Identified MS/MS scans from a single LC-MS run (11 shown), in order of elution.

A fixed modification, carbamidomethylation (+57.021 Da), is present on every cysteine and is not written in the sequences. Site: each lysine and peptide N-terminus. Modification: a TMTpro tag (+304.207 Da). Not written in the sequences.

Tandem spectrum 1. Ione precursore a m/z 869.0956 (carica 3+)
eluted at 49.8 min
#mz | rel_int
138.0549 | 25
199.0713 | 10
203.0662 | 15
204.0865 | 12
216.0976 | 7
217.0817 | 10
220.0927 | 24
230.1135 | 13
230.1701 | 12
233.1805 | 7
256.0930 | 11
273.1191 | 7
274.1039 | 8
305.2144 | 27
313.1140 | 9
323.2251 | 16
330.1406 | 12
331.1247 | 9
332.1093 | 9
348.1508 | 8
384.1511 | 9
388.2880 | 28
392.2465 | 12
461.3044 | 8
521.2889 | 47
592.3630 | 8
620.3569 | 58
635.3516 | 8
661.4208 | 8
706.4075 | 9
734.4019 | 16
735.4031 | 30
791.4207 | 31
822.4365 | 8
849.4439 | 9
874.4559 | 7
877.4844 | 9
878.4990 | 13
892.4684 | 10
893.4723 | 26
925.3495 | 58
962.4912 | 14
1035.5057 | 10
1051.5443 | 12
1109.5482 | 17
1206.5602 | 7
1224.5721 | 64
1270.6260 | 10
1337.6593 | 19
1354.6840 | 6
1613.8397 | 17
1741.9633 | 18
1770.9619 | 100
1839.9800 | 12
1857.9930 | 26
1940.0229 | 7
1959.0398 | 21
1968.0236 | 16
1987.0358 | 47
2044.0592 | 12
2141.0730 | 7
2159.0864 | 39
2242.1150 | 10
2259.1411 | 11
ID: SEVNGTSEDIKSEGDTQSN
Confidence: probable, 90%
Mass error: +0.1 ppm | Organism: Rattus norvegicus | Measured neutral mass: 2604.265 Da
Assignments:
| m/z | ion |
|---|---|
| 203.0662 | y2-NH3 |
| 220.0927 | y2 |
| 256.0930 | int SEG-H2O |
| 273.1191 | int NGT |
| 274.1039 | int SEG |
| 305.2144 | tag ion |
| 330.1406 | y3-H2O |
| 331.1247 | y3-NH3 |
| 332.1093 | int SED |
| 348.1508 | y3 |
| 392.2465 | b1 |
| 521.2889 | b2 |
| 592.3630 | a3 |
| 620.3569 | b3 |
| 661.4208 | int DIK |
| 706.4075 | a4 |
| 734.4019 | b4 |
| 791.4207 | b5 |
| 874.4559 | b6-H2O |
| 892.4684 | b6 |

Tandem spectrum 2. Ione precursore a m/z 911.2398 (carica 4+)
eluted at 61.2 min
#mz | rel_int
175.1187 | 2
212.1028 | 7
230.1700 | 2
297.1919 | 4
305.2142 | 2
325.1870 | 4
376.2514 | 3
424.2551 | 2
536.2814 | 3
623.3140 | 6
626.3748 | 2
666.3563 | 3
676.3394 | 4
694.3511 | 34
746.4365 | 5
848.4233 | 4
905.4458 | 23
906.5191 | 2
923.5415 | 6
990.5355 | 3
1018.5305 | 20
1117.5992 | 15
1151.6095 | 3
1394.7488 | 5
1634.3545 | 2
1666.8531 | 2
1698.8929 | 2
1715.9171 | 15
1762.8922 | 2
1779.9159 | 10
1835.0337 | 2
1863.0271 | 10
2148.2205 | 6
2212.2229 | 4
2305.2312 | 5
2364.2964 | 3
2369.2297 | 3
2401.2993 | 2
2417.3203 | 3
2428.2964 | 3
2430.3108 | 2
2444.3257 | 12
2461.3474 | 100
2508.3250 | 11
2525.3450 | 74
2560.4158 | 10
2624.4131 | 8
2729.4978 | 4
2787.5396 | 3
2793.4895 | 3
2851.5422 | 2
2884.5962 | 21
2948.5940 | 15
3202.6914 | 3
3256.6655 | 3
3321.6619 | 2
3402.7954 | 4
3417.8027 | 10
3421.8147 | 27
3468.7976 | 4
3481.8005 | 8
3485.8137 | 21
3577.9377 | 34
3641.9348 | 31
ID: ACSAPGGLVPSEKPPTM[Oxidation]SQAQPSIPRPTR
Confidence: confident, 99%
Mass error: -0.4 ppm | Organism: Rattus norvegicus | Measured neutral mass: 3640.930 Da
Assignments:
| m/z | ion |
|---|---|
| 175.1187 | y1 |
| 212.1028 | int PGG |
| 305.2142 | tag ion |
| 325.1870 | int PGGL |
| 376.2514 | b1 |
| 424.2551 | int PGGLV |
| 536.2814 | b2 |
| 623.3140 | b3 |
| 626.3748 | y5 |
| 666.3563 | a4 |
| 676.3394 | b4-H2O |
| 694.3511 | b4 |
| 746.4365 | int PSEK |
| 848.4233 | b6 |
| 905.4458 | b7 |
| 906.5191 | y8-NH3 |
| 923.5415 | y8 |
| 990.5355 | a8 |
| 1018.5305 | b8 |
| 1117.5992 | b9 |
| 1715.9171 | y16-CH4SO |
| 1762.8922 | y16-NH3 |
| 1779.9159 | y16 |
| 1835.0337 | a13 |
| 1863.0271 | b13 |
| 2148.2205 | y17-CH4SO |
| 2212.2229 | y17 |
| 2305.2312 | b17 |
| 2364.2964 | y19-CH4SO |
| 2428.2964 | y19 |
| 2461.3474 | y20-CH4SO |
| 2508.3250 | y20-NH3 |
| 2525.3450 | y20 |
| 2560.4158 | y21-CH4SO |
| 2624.4131 | y21 |
| 2787.5396 | y24-CH4SO |
| 2851.5422 | y24 |
| 2884.5962 | y25-CH4SO |
| 2948.5940 | y25 |
| 3202.6914 | y28-CH4SO |
| 3641.9348 | prec |

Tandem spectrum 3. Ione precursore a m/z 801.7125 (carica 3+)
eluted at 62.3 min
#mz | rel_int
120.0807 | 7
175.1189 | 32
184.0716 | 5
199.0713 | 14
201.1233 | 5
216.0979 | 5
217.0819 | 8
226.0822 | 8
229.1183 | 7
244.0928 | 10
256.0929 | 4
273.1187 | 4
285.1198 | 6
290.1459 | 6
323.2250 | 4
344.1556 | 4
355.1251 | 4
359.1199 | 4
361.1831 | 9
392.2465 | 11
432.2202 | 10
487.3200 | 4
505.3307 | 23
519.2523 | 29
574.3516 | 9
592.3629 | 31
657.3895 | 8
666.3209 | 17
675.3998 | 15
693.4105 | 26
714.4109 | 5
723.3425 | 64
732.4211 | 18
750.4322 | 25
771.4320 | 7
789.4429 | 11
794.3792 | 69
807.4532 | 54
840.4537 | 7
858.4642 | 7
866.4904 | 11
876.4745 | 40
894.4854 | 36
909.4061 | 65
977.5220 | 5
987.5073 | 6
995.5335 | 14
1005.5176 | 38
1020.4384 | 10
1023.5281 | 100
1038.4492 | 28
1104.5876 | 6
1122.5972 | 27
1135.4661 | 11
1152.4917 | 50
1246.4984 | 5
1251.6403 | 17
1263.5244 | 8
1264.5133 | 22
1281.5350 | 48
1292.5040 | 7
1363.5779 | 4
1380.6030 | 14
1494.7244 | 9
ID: SLSTGGSEVENEDAGFSAADR
Confidence: confident, 99%
Mass error: -0.1 ppm | Organism: Rattus norvegicus | Measured neutral mass: 2402.116 Da
Assignments:
| m/z | ion |
|---|---|
| 120.0807 | immonium F |
| 175.1189 | y1 |
| 199.0713 | int SE-H2O |
| 201.1233 | int LS |
| 216.0979 | int TGG |
| 217.0819 | int SE |
| 226.0822 | int EN-H2O |
| 229.1183 | int EV |
| 244.0928 | int EN |
| 273.1187 | y2-NH3 |
| 290.1459 | y2 |
| 344.1556 | y3-NH3 |
| 359.1199 | int NED |
| 361.1831 | y3 |
| 392.2465 | b1 |
| 432.2202 | y4 |
| 487.3200 | b2-H2O |
| 505.3307 | b2 |
| 519.2523 | y5 |
| 574.3516 | b3-H2O |
| 592.3629 | b3 |
| 666.3209 | y6 |
| 675.3998 | b4-H2O |
| 693.4105 | b4 |
| 723.3425 | y7 |
| 732.4211 | b5-H2O |
| 750.4322 | b5 |
| 789.4429 | b6-H2O |
| 794.3792 | y8 |
| 807.4532 | b6 |
| 866.4904 | a7 |
| 876.4745 | b7-H2O |
| 894.4854 | b7 |
| 909.4061 | y9 |
| 995.5335 | a8 |
| 1005.5176 | b8-H2O |
| 1020.4384 | y10-H2O |
| 1023.5281 | b8 |
| 1038.4492 | y10 |
| 1104.5876 | b9-H2O |
| 1122.5972 | b9 |
| 1135.4661 | y11-NH3 |
| 1152.4917 | y11 |
| 1251.6403 | b10 |
| 1263.5244 | y12-H2O |
| 1264.5133 | y12-NH3 |
| 1281.5350 | y12 |
| 1363.5779 | y13-NH3 |
| 1380.6030 | y13 |
| 1494.7244 | b12 |

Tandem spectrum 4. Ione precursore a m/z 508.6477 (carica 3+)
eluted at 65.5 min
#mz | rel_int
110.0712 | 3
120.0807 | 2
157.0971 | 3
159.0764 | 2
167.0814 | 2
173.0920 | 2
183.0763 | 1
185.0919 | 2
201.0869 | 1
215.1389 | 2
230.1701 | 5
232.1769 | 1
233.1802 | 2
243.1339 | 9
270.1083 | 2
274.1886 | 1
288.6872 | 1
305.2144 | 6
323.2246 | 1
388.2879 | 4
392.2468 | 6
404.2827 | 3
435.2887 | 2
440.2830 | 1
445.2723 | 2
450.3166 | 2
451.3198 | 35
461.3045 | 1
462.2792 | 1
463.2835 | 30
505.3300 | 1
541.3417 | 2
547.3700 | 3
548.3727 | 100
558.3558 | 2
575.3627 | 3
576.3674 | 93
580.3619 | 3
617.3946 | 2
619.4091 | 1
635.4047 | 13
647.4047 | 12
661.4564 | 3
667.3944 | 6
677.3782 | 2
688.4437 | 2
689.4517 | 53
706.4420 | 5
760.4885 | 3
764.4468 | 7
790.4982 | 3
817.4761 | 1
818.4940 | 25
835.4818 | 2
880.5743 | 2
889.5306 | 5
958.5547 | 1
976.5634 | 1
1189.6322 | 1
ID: SAILEASPK
Confidence: confident, 99%
Mass error: -0.2 ppm | Measured neutral mass: 1522.921 Da
Assignments:
| m/z | ion |
|---|---|
| 157.0971 | int SP-CO |
| 159.0764 | int AS |
| 167.0814 | int SP-H2O |
| 173.0920 | int EA-CO |
| 183.0763 | int EA-H2O |
| 185.0919 | int SP |
| 201.0869 | int EA |
| 215.1389 | int LE-CO |
| 243.1339 | int LE |
| 305.2144 | tag ion |
| 392.2468 | b1 |
| 435.2887 | a2 |
| 445.2723 | b2-H2O |
| 451.3198 | y1 |
| 463.2835 | b2 |
| 548.3727 | y2 |
| 558.3558 | b3-H2O |
| 576.3674 | b3 |
| 617.3946 | y3-H2O |
| 635.4047 | y3 |
| 661.4564 | a4 |
| 689.4517 | b4 |
| 706.4420 | y4 |
| 790.4982 | a5 |
| 817.4761 | y5-H2O |
| 818.4940 | b5 |
| 835.4818 | y5 |
| 889.5306 | b6 |
| 958.5547 | b7-H2O |
| 976.5634 | b7 |

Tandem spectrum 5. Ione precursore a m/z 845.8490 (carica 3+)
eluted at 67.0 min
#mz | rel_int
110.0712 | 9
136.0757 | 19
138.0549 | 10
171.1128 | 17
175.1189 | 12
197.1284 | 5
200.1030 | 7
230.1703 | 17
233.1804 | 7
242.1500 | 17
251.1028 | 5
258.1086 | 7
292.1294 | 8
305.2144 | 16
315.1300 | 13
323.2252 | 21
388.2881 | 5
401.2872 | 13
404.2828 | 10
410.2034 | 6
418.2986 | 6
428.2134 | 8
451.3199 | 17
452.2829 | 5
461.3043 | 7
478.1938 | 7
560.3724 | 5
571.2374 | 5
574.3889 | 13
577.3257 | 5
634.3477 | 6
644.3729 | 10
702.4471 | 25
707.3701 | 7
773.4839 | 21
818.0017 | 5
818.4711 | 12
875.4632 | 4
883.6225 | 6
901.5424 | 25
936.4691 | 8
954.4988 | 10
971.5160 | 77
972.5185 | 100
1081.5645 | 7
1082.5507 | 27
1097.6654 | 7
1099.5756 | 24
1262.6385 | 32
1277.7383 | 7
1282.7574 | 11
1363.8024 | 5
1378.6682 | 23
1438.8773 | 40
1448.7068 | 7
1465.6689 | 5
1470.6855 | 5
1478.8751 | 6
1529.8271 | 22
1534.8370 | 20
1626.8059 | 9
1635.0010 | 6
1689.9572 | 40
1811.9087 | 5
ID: VGLQAQPVPEETVKK
Confidence: confident, 99%
Mass error: -0.1 ppm | Measured neutral mass: 2534.525 Da
Assignments:
| m/z | ion |
|---|---|
| 305.2144 | tag ion |
| 404.2828 | b1 |
| 451.3199 | y1 |
| 461.3043 | b2 |
| 574.3889 | b3 |
| 702.4471 | b4 |
| 773.4839 | b5 |
| 818.0017 | y9(2+) |
| 883.6225 | y2 |
| 901.5424 | b6 |
| 1097.6654 | b8 |
| 1438.8773 | y7 |
| 1635.0010 | y9 |

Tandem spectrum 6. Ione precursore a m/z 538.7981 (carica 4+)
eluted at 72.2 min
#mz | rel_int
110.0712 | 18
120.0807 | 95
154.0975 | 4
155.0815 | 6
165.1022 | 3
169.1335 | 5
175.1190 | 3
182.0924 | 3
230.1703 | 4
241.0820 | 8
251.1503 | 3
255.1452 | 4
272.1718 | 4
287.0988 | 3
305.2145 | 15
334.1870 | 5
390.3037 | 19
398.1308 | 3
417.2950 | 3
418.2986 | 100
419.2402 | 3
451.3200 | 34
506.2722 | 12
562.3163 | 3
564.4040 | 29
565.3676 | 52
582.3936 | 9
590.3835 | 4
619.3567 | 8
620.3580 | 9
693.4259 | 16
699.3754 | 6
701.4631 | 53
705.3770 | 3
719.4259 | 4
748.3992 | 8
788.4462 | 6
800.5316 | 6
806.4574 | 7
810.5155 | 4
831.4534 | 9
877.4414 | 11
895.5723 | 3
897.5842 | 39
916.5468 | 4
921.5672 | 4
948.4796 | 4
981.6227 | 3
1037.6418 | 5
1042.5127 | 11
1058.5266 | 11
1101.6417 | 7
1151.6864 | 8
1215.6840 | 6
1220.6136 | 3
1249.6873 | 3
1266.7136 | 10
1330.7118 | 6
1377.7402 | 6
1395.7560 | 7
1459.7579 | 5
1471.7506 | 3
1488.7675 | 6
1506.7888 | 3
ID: LFQEDNGM[Oxidation]PVHLK
Confidence: confident, 99%
Mass error: -0.5 ppm | Measured neutral mass: 2151.163 Da
Assignments:
| m/z | ion |
|---|---|
| 110.0712 | immonium H |
| 120.0807 | immonium F |
| 251.1503 | int HL |
| 287.0988 | int DNG |
| 305.2145 | tag ion |
| 334.1870 | int PVH |
| 390.3037 | a1 |
| 418.2986 | b1 |
| 451.3200 | y1 |
| 564.4040 | y2 |
| 565.3676 | b2 |
| 693.4259 | b3 |
| 701.4631 | y3 |
| 800.5316 | y4 |
| 897.5842 | y5 |
| 1037.6418 | y7-CH4SO |
| 1101.6417 | y7 |
| 1151.6864 | y8-CH4SO |
| 1215.6840 | y8 |
| 1266.7136 | y9-CH4SO |
| 1330.7118 | y9 |
| 1395.7560 | y10-CH4SO |
| 1459.7579 | y10 |

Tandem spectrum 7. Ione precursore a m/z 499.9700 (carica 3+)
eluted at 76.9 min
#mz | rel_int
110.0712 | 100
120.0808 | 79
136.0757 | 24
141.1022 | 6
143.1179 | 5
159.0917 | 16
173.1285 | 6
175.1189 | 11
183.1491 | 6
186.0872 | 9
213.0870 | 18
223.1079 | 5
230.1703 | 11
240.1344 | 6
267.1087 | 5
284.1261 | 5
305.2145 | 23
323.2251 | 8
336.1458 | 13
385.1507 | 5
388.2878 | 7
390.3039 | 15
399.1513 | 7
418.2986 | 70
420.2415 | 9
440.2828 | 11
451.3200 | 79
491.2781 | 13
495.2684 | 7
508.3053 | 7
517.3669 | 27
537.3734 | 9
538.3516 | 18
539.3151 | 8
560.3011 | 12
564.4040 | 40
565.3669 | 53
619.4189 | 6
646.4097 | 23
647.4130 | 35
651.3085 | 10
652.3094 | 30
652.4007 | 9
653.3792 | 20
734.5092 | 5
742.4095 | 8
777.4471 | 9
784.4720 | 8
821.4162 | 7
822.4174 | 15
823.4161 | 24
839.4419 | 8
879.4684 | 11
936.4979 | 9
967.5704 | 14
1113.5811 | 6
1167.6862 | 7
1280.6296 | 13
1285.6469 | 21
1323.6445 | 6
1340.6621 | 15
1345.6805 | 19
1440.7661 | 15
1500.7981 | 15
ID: DACLGIIK
Confidence: probable, 90%
Mass error: -0.0 ppm | Measured neutral mass: 1496.888 Da
Assignments:
| m/z | ion |
|---|---|
| 305.2145 | tag ion |
| 420.2415 | b1 |
| 451.3200 | y1 |
| 491.2781 | b2 |
| 564.4040 | y2 |
| 651.3085 | b3 |
| 734.5092 | y4 |
| 821.4162 | b5 |

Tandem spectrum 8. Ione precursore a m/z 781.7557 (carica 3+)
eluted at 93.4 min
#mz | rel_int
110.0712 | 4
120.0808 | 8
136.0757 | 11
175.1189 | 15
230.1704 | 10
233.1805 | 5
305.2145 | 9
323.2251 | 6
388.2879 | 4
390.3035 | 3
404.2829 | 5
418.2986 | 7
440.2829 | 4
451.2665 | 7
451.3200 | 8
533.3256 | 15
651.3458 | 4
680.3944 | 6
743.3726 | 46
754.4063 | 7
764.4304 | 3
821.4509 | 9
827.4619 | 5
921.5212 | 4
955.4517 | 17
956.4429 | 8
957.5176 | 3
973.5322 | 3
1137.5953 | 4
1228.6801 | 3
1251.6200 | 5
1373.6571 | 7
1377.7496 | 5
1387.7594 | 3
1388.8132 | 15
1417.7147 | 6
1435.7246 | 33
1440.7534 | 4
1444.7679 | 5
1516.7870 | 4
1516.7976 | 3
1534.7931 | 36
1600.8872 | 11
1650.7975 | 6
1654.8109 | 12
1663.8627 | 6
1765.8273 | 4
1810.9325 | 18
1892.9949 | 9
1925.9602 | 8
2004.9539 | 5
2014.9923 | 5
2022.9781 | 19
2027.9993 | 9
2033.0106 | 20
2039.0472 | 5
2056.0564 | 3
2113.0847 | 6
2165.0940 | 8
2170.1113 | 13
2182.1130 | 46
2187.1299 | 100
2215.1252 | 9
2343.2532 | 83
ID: LDFFEKPDYEYLR
Confidence: confident, 99%
Mass error: +0.4 ppm | Organism: Rattus norvegicus | Measured neutral mass: 2342.245 Da
Assignments:
| m/z | ion |
|---|---|
| 120.0808 | immonium F |
| 136.0757 | immonium Y |
| 175.1189 | y1 |
| 305.2145 | tag ion |
| 390.3035 | a1 |
| 418.2986 | b1 |
| 451.2665 | y3 |
| 533.3256 | b2 |
| 680.3944 | b3 |
| 743.3726 | y5 |
| 827.4619 | b4 |
| 955.4517 | y7 |
| 1387.7594 | y8 |
| 1388.8132 | b6 |
| 1516.7976 | y9 |
| 1600.8872 | b8 |
| 1663.8627 | y10 |
| 1810.9325 | y11 |
| 1892.9949 | b10 |
| 1925.9602 | y12 |
| 2039.0472 | b11-NH3 |
| 2056.0564 | b11 |
| 2343.2532 | prec |

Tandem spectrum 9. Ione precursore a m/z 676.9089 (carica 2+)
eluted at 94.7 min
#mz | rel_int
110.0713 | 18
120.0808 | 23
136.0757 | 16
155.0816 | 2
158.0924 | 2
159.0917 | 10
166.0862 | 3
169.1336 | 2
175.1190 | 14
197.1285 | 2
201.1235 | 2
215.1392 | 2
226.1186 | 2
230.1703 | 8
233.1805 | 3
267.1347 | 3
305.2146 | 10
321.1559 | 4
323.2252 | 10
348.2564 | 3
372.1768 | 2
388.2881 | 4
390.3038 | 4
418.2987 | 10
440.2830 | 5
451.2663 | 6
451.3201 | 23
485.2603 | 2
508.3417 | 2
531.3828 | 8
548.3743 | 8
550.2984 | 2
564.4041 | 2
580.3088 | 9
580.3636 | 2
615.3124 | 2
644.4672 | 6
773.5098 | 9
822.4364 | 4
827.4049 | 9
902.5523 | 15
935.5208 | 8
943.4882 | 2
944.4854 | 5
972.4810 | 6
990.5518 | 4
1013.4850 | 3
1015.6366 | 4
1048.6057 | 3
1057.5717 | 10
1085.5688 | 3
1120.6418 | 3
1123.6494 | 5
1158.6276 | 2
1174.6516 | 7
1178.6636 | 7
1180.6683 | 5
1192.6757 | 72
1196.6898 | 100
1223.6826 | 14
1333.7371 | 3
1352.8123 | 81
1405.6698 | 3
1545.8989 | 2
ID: LLLEEIYR
Confidence: confident, 99%
Mass error: -0.3 ppm | Measured neutral mass: 1351.803 Da
Assignments:
| m/z | ion |
|---|---|
| 136.0757 | immonium Y |
| 158.0924 | y1-NH3 |
| 175.1190 | y1 |
| 305.2146 | tag ion |
| 321.1559 | y2-NH3 |
| 390.3038 | a1 |
| 418.2987 | b1 |
| 451.2663 | y3 |
| 531.3828 | b2 |
| 580.3088 | y4 |
| 644.4672 | b3 |
| 773.5098 | b4 |
| 822.4364 | y6 |
| 902.5523 | b5 |
| 935.5208 | y7 |
| 1015.6366 | b6 |
| 1352.8123 | prec |

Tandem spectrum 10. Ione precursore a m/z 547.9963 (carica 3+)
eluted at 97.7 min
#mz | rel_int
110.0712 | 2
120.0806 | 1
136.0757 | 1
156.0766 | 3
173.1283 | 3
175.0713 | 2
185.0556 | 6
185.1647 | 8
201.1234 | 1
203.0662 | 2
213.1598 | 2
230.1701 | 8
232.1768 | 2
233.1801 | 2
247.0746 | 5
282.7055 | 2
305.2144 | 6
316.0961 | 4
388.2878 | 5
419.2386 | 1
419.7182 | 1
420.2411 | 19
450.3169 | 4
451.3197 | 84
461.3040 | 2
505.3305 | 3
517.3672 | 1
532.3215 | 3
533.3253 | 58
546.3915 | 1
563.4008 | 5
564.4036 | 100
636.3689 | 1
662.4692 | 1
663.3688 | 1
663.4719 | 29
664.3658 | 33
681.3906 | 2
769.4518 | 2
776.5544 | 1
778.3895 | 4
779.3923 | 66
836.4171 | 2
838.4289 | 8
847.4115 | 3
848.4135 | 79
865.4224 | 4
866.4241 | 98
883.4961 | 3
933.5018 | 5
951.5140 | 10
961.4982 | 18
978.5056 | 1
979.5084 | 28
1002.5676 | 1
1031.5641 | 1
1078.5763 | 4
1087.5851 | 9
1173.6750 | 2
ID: DIMDSLVLK
Confidence: confident, 99%
Mass error: +0.1 ppm | Organism: Rattus norvegicus | Measured neutral mass: 1640.967 Da
Assignments:
| m/z | ion |
|---|---|
| 173.1283 | int SL-CO |
| 175.0713 | int DS-CO |
| 185.0556 | int DS-H2O |
| 185.1647 | int LV-CO |
| 201.1234 | int SL |
| 203.0662 | int DS |
| 213.1598 | int LV |
| 247.0746 | int MD |
| 282.7055 | y2(2+) |
| 305.2144 | tag ion |
| 420.2411 | b1 |
| 451.3197 | y1 |
| 505.3305 | a2 |
| 533.3253 | b2 |
| 546.3915 | y2-H2O |
| 564.4036 | y2 |
| 636.3689 | a3 |
| 663.4719 | y3 |
| 664.3658 | b3 |
| 776.5544 | y4 |
| 779.3923 | b4 |
| 838.4289 | a5 |
| 848.4135 | b5-H2O |
| 866.4241 | b5 |
| 951.5140 | a6 |
| 961.4982 | b6-H2O |
| 979.5084 | b6 |
| 1078.5763 | b7 |

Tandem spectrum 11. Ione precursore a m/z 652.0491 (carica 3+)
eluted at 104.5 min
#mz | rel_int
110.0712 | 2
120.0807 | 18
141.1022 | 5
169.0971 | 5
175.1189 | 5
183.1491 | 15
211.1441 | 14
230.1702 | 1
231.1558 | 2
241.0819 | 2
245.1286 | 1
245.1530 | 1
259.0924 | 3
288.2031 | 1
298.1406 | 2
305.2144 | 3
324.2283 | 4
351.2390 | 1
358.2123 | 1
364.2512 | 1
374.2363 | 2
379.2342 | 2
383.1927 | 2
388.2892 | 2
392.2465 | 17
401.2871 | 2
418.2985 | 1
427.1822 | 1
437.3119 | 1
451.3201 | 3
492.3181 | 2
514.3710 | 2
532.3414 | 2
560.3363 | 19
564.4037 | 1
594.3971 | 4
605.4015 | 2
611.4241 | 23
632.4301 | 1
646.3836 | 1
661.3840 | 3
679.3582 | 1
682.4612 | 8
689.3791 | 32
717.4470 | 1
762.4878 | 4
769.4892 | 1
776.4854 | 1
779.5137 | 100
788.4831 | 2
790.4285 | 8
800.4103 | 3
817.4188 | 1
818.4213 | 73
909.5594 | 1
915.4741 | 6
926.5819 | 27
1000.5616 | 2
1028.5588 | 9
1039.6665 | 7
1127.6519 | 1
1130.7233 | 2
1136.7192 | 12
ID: SPAEEPLFPAPLLLR
Confidence: confident, 99%
Mass error: -0.3 ppm | Organism: Rattus norvegicus | Measured neutral mass: 1953.125 Da
Assignments:
| m/z | ion |
|---|---|
| 120.0807 | immonium F |
| 141.1022 | int PA-CO |
| 169.0971 | int PA |
| 175.1189 | y1 |
| 183.1491 | int PL-CO |
| 211.1441 | int PL |
| 241.0819 | int EE-H2O |
| 245.1286 | int FP |
| 259.0924 | int EE |
| 288.2031 | y2 |
| 298.1406 | int PAE |
| 305.2144 | tag ion |
| 324.2283 | int PLL |
| 358.2123 | int PLF |
| 364.2512 | a1 |
| 379.2342 | int PAPL |
| 392.2465 | b1 |
| 401.2871 | y3 |
| 427.1822 | int PAEE |
| 437.3119 | int PLLL |
| 492.3181 | int PAPLL |
| 514.3710 | y4 |
| 532.3414 | a3 |
| 560.3363 | b3 |
| 594.3971 | y5-NH3 |
| 605.4015 | int PAPLLL |
| 611.4241 | y5 |
| 661.3840 | a4 |
| 682.4612 | y6 |
| 689.3791 | b4 |
| 762.4878 | y7-NH3 |
| 779.5137 | y7 |
| 790.4285 | a5 |
| 800.4103 | b5-H2O |
| 818.4213 | b5 |
| 909.5594 | y8-NH3 |
| 915.4741 | b6 |
| 926.5819 | y8 |
| 1000.5616 | a7 |
| 1028.5588 | b7 |
| 1039.6665 | y9 |
| 1136.7192 | y10 |

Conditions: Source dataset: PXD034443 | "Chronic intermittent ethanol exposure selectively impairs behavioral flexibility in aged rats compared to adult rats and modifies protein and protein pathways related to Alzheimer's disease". organism=Rattus norvegicus. Recorded for this sample: material: hippocampus; time: young adult (8 weeks old at start); tmt mix: ethanol gavage and water gavage rats; fraction: 7. The protein sample was treated with trypsin for digestion. The instrument in this experiment was Q Exactive HF.